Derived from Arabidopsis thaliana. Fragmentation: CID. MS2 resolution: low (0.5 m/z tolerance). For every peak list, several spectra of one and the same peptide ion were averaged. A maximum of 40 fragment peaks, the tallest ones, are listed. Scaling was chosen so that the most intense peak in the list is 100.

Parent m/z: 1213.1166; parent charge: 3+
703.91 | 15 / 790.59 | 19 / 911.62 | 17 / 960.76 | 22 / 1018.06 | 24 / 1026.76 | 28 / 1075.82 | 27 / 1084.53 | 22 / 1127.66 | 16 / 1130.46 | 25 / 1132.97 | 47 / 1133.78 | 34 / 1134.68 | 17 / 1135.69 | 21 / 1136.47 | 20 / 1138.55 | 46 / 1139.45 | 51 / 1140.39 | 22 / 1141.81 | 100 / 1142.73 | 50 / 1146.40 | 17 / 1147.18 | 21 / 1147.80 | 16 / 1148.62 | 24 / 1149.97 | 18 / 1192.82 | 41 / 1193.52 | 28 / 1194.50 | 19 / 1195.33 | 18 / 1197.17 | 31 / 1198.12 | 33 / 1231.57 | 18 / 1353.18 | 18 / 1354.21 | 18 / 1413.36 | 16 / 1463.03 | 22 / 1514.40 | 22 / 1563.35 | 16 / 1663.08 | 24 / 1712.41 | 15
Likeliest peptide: [Dimethyl]-DAPAESDAEEEAEDDDNEGDDSDN[Deamidated]ES[Phospho]K[Dimethyl]SEETK[Dimethyl], probability 20%; alternatively [Dimethyl]-DAPAESDAEEEAEDDDNEGDDSDN[Deamidated]ESK[Dimethyl]S[Phospho]EETK[Dimethyl], probability 20%; alternatively [Dimethyl]-DAPAESDAEEEAEDDDNEGDDS[Phospho]DN[Deamidated]ESK[Dimethyl]SEETK[Dimethyl], probability 20%; alternatively [Dimethyl]-DAPAESDAEEEAEDDDN[Deamidated]EGDDSDNESK[Dimethyl]S[Phospho]EETK[Dimethyl], probability 15%; alternatively something unlisted, probability 25%
Positional isomers that this scan does not fully resolve.
Fragment ions, taking the likeliest candidate: 790.59 y14-98(2+), 960.76 y16(2+), 1075.82 y18(2+), 1084.53 y19-98(2+), 1132.97 y31-98(3+) or y19(2+), 1141.81 y30(3+), 1198.12 y20(2+), 1712.41 y30(2+)